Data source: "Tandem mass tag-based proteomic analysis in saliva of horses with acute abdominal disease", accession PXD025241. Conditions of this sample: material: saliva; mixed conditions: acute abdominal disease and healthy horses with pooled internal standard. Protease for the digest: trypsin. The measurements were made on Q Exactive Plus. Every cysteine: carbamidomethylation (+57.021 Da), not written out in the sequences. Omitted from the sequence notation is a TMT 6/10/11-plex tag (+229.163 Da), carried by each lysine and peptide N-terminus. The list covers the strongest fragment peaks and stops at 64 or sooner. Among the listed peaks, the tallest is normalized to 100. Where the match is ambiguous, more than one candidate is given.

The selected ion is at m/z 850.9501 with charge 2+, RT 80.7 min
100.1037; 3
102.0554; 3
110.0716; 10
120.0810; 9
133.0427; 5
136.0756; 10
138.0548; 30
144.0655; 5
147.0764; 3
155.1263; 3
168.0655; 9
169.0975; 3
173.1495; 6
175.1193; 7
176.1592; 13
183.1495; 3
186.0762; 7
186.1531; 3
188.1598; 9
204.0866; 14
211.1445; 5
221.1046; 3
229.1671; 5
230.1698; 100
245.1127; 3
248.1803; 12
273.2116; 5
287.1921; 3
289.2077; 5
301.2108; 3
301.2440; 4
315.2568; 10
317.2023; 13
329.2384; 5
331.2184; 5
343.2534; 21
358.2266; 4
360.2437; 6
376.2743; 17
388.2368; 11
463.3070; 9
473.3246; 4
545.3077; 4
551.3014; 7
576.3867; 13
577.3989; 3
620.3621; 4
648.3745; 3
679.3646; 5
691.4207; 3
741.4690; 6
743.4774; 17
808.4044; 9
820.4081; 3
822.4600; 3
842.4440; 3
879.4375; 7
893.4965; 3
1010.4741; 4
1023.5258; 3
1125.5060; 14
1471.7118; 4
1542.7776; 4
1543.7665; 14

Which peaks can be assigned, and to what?
mz,ion
102.06,imm E
136.08,imm Y
230.17,cleaved tag
289.21,a(1)
317.20,b(1)
360.24,a(2)
376.27,y(1)
388.24,b(2)
463.31,y(2)
551.30,b(3)
576.39,y(3)
679.36,b(4)
691.42,y(4)
808.40,b(5)
822.46,y(5)
842.44,prec-NH3++
879.44,b(6)
893.50,y(6)
1010.47,b(7)
1125.51,b(8)

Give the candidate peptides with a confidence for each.
  SAYQEAMDISK, probability 0.99